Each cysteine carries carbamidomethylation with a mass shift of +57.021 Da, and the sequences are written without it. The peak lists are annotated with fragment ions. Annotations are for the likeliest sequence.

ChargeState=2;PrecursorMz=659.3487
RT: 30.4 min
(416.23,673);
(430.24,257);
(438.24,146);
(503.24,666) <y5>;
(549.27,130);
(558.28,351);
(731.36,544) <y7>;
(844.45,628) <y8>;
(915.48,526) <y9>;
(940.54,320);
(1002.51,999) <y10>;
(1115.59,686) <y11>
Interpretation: TTISAIEVSPDGK
How sure: 99%
PTMs: none
Calculated mass: 1316.6824 Da
Share of listed intensity explained: 68%
Order not shown by the fragments: E7-V8, S9-K13

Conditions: Origin (species): Arabidopsis thaliana. Sample details: strain: Col-0; time: 2.5 weeks growth; medium: soil, 16 hour photoperiod. Protease for the digest: trypsin. Instrument = Q Exactive.